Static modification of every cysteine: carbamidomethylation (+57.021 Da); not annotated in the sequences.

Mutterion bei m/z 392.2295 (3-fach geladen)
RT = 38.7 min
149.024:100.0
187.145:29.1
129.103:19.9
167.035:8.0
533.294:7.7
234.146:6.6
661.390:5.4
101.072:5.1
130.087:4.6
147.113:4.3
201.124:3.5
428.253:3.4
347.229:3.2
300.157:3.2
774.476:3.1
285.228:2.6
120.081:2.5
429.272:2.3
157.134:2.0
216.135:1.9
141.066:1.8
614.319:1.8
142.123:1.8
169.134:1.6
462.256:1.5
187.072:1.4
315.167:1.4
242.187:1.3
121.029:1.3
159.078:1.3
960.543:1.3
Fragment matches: {"y1+ +K": 147.11, "y2+ +S": 234.15, "y3+ +I": 347.23, "y4+ +D": 462.26, "y5+ +A": 533.29, "y6+ +K": 661.39, "y7+ +L": 774.48, "y9+ +AD": 960.54, "y1-H2O+": 129.10, "y1-NH3+": 130.09, "y2-H2O+": 216.14, "a2+": 187.15, "internal-LAD": 300.16, "internal-KAD": 315.17, "internal-ADLK": 428.25}
Matches:
* TLADLKADISK	0.99
Mass error: +5.2 ppm | Explained intensity: 41% | Bonds covered: 8 of 10 | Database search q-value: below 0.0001 | Order not shown by the fragments: T1-L2, A3-D4

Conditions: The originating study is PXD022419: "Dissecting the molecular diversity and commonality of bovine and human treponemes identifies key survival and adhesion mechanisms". Conditions of this sample: material: cell pellet. The enzyme used for digestion was trypsin. Instrument used: Q Exactive.